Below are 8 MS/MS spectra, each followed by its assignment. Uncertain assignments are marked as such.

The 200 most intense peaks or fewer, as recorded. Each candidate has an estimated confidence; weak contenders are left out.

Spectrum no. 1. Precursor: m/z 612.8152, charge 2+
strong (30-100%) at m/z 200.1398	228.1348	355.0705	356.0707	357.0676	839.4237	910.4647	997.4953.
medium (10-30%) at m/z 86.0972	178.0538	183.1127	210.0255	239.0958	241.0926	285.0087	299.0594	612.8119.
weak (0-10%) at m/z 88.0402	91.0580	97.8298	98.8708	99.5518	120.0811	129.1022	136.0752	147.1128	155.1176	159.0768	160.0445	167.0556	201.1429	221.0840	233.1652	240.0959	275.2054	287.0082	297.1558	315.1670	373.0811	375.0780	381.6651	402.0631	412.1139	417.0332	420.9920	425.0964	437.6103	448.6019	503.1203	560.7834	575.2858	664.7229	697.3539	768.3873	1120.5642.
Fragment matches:
y1 147.11
y2 275.21
y5 697.35
y6 768.39
y7 839.42
y8 910.46
y9 997.50
b2 228.13
b3 315.17
y1-H2O 129.10
b3-H2O 297.16
a2 200.14
p++ 612.81
internal SA 159.08
imm. L/I 86.10
imm. Y 136.08
a2 iso1 201.14
Putative peptide: NLSAAAD(cam)SYKK, likely, 70%
Measured neutral mass: 1223.616 Da

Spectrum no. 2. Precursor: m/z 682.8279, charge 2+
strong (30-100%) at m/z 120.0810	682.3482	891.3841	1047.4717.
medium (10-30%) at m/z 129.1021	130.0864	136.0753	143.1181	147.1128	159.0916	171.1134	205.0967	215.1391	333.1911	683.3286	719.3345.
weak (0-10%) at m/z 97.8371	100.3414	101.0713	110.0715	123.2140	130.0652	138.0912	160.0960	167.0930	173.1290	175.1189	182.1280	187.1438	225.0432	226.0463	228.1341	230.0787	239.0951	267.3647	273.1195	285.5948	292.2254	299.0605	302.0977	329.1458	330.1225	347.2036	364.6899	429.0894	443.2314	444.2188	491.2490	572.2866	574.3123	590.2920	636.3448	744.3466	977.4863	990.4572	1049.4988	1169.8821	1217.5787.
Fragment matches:
y1 147.11
y2 333.19
y4 590.29
y5 719.33
y6 891.38
y7 990.46
y8 1047.47
y10 1217.58
b2 205.10
y1-H2O 129.10
y1-NH3 130.09
y3-NH3 444.22
y4-H2O 572.29
internal GI-CO 143.12
internal GI 171.11
internal GIG 228.13
internal D(cam)E 302.10
internal GVD(cam) 329.15
imm. Q 101.07
imm. F 120.08
imm. W 159.09
imm. W iso1 160.10
Putative peptide: FGIGVD(cam)EEQWK, likely, 70%
Measured neutral mass: 1363.641 Da

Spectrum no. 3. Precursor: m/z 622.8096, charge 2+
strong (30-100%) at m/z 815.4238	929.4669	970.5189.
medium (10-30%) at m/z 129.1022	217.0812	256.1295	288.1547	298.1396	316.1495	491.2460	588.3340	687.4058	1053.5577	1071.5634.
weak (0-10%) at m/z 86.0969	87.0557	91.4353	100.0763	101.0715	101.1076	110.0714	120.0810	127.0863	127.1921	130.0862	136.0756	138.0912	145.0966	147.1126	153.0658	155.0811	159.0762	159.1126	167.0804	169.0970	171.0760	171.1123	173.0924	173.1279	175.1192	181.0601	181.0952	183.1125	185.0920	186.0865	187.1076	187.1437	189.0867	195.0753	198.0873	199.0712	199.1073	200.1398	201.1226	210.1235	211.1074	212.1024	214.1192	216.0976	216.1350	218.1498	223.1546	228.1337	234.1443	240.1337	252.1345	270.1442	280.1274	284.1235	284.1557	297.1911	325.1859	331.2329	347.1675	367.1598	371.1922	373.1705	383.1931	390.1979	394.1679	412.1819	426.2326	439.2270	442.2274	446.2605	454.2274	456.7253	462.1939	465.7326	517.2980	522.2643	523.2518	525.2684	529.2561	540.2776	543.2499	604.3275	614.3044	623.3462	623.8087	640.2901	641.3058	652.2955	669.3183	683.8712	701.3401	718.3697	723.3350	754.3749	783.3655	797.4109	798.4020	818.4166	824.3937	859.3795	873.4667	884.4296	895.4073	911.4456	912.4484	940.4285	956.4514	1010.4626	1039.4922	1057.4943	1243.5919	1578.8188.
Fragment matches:
y1 147.11
y3 390.20
y4 491.25
y5 604.33
y6 718.37
y7 815.42
y8 929.47
b2 217.08
b3 316.15
b7 754.37
y1-H2O 129.10
y1-NH3 130.09
y3-NH3 373.17
y6-NH3 701.34
y7-H2O 797.41
y7-NH3 798.40
y8-NH3 912.45
y8-NH3++ 456.73
b2-H2O 199.07
b3-H2O 298.14
b4-H2O 412.18
a2 189.09
a3 288.15
internal TV-CO 173.13
internal TV-H2O 183.11
internal TN-H2O 198.09
internal NL-CO 200.14
internal TV 201.12
internal NP 212.10
internal VN 214.12
internal TN 216.10
internal NL 228.13
internal PNL 325.19
internal PNLT 426.23
internal NPNL 439.23
internal PNLTN 540.28
internal PNLTNE 669.32
imm. L/I 86.10
imm. N 87.06
imm. K 101.11
Putative peptide: (fo)-STVNPNLTNEK, likely, 65% or S(fo)TVNPNLTNEK, long shot, 20% or ST(fo)VNPNLTNEK, long shot, 5%
Measured neutral mass: 1243.605 Da

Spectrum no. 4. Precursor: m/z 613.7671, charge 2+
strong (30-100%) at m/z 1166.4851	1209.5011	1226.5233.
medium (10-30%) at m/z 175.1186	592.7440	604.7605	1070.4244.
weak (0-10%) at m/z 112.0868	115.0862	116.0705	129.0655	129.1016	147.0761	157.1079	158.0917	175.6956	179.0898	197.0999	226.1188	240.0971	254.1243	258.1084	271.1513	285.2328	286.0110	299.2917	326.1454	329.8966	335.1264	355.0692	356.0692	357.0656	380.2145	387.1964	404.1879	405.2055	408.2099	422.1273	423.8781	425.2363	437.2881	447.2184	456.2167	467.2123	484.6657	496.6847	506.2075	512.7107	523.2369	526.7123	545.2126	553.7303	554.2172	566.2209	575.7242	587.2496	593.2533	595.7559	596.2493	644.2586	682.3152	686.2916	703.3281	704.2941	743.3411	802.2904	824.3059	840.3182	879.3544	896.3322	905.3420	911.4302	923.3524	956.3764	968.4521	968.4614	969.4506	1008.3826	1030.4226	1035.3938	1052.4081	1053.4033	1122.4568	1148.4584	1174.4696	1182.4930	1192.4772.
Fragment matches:
y1 175.12
y2 326.15
y5 704.29
y7 956.38
b2 271.15
b3 408.21
b4 523.24
b5 686.29
b8 1052.41
b8++ 526.71
y1-H2O 157.11
y1-NH3 158.09
y6-NH3 802.29
b2-NH3 254.12
b4-NH3 506.21
b8-NH3 1035.39
a3 380.21
p-H2O++ 604.76
p 1226.52
imm. R-NH3 112.09
b8 iso1 1053.40
Putative peptide: NRHDYNTER, carrying a sodium ion in place of a proton (+21.982 Da) at an undetermined site, likely, 65%
Measured neutral mass: 1225.520 Da

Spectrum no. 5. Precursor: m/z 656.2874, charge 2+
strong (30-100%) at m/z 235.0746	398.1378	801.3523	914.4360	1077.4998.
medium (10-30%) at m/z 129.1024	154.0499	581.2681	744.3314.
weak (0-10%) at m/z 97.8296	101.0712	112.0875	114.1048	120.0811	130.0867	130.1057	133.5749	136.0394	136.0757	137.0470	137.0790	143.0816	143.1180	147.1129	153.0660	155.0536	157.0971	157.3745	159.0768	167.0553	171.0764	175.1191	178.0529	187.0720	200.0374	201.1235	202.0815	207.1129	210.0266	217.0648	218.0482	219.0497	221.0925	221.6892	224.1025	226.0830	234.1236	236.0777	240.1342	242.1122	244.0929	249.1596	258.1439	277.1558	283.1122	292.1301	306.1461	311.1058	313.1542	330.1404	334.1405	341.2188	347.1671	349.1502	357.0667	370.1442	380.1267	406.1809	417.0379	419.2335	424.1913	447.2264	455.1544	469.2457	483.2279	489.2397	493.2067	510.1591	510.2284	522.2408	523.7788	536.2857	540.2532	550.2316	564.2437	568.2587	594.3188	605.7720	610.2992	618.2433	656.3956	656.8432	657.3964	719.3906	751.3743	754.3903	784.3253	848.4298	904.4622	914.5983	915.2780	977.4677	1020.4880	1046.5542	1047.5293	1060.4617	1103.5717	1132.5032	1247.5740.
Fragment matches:
y1 175.12
y2 347.17
y3 510.23
y4 581.27
y5 744.33
y6 801.35
y7 914.44
y8 1077.50
b2 235.07
b3 398.14
y2-NH3 330.14
y4-NH3 564.24
b2-CH4SO 171.08
b2-H2O 217.06
b3-CH4SO 334.14
b3-H2O 380.13
b4-CH4SO 447.23
b4-H2O 493.21
b5-H2O 550.23
a3 370.14
internal GY 221.09
internal YI-CO 249.16
internal YI 277.16
internal M(ox)Y-CO 283.11
internal GYA 292.13
internal M(ox)Y 311.11
internal M(ox)YI 424.19
imm. R-NH3 112.09
imm. Y 136.08
imm. Y iso1 137.08
b2 iso1 236.08
Putative peptide: SM(ox)YIGYAYD(cam)R, very likely, 90%
Mods: oxidation on M2 and carbamidomethylation on D9
Bond coverage: 8 of 9
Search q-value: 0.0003
Measured neutral mass: 1310.560 Da

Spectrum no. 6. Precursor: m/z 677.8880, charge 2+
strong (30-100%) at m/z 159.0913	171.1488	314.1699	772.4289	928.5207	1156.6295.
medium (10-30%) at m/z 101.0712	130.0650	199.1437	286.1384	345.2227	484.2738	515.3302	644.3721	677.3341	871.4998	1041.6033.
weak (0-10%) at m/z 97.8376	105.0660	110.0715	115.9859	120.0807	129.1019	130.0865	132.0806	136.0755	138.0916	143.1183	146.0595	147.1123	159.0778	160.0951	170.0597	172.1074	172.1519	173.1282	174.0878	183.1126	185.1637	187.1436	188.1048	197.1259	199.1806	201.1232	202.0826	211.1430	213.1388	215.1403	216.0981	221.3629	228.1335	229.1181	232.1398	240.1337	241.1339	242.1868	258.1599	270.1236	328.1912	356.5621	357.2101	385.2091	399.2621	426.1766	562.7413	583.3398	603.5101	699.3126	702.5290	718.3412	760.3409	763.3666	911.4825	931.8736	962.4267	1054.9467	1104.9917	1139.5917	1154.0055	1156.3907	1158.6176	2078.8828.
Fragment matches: no ion series assigned
Putative peptide: not identified
Measured neutral mass: 1353.761 Da

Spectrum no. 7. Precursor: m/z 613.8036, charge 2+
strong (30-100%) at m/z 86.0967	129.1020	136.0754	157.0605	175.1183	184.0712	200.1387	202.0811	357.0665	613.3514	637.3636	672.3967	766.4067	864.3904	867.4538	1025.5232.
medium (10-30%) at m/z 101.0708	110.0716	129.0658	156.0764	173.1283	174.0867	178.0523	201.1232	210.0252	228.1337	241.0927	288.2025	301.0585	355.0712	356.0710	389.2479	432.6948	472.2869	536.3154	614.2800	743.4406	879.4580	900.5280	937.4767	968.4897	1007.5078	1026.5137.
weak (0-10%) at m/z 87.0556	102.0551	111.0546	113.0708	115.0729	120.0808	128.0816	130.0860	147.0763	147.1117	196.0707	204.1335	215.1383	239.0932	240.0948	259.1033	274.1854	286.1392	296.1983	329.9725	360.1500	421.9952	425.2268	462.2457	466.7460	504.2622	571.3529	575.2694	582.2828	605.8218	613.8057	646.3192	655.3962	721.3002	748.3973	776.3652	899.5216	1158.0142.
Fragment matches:
y1 175.12
y2 288.20
y3 389.25
y4 536.32
y5 637.36
y6 766.41
y7 867.45
y9 1025.52
b2 202.08
b3 259.10
b4 360.15
y6-H2O 748.40
y7-H2O++ 425.23
y9-H2O 1007.51
y9-H2O++ 504.26
b2-H2O 184.07
b3-H2O 241.09
a1 87.06
a2 174.09
p++ 613.81
internal TI 215.14
imm. L/I 86.10
imm. E 102.06
imm. F 120.08
Putative peptide: (cam)-GSGTTETFTIR, likely, 65%
Measured neutral mass: 1225.593 Da

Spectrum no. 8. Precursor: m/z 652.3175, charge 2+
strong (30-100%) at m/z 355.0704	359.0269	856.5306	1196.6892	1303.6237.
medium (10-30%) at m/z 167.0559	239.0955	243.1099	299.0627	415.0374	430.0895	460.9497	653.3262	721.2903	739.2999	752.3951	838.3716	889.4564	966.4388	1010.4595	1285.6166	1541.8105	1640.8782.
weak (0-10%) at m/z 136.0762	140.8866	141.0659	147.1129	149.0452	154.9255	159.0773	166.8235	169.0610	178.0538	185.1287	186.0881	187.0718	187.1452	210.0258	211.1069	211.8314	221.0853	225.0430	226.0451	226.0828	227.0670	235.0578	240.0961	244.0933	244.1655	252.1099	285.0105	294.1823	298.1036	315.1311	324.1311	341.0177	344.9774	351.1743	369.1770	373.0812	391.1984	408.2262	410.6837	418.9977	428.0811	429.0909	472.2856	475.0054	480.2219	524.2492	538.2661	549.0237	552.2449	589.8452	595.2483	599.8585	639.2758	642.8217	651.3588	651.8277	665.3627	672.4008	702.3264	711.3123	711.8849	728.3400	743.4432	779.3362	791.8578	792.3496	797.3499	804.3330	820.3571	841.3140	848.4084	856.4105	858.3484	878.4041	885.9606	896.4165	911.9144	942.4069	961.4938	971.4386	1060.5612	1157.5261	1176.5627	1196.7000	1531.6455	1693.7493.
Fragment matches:
y1 147.11
y2 294.18
y3 408.23
y6 665.36
y7 752.40
y8 889.46
y10++ 538.27
y11 1176.56
b5 552.24
b6 639.28
b8 797.35
b9 896.42
b10 1010.46
b11 1157.53
y3-NH3 391.20
b2-H2O 211.11
b8-H2O 779.34
b9-H2O 878.40
a5 524.25
Putative peptide: (fo)-VTGEHSGTVNFK, toss-up, 40%
Measured neutral mass: 1302.620 Da

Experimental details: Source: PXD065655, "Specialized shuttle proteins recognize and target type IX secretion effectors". The analysed material came from Flavobacterium johnsoniae. Cells cross-linked with DSSO, lysed in DDM, anti-GFP agarose pull-down, short SDS-PAGE stacking, in-gel trypsin digest; nanoLC C18 50 cm, Q Exactive Plus, data-dependent top-10 HCD, label-free quantification. Enzyme used for proteolysis: trypsin. The data come from Q Exactive Plus. The software merged each recognised isotope cluster into one peak at charge 1.